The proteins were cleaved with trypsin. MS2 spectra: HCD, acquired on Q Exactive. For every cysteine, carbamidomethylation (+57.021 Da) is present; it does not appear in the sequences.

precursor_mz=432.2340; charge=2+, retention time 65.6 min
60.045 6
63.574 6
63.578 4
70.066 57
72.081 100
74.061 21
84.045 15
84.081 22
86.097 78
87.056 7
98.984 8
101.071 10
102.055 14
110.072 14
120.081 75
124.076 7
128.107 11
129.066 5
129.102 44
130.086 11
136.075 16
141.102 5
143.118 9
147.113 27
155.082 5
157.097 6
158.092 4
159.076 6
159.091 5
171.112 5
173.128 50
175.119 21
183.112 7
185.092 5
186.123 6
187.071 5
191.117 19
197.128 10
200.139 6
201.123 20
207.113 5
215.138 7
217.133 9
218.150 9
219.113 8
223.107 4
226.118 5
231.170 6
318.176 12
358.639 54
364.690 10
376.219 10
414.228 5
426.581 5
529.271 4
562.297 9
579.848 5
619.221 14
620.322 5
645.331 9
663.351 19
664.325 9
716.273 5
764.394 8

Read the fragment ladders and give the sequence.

The precursor, m/z 432.2340 with charge state 2+, has neutral mass 862.453 Da.

Take water plus a proton (19.018) as the start and read the y series from the C-terminus:
y1 147.113: +128.095 = K
y2 218.150: +71.037 = A
y4 376.219: +158.069 = a gap (could be A + S, or G + T, in either order)
y5 562.297: +186.078 = W
y6 663.351: +101.054 = T
y7 764.394: +101.043 = T
Difference between MH+ and the last y ion: 99.07 = V

Partial sequence: VTTW{158.069}AK.

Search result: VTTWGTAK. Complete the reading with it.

158.069: GT, 158.069 by calculation
Total: 862.455 Da calculated, 862.453 Da from the precursor.

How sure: 0.99
Peak labels: [(72.081, "immonium V"), (74.061, "immonium T"), (84.081, "immonium K-NH3"), (129.102, "y1-H2O"), (130.086, "y1-NH3"), (147.113, "y1"), (159.091, "immonium W"), (173.128, "a2"), (183.112, "b2-H2O"), (200.139, "y2-H2O"), (201.123, "b2"), (218.150, "y2"), (376.219, "y4"), (562.297, "y5"), (645.331, "y6-H2O"), (663.351, "y6"), (764.394, "y7")]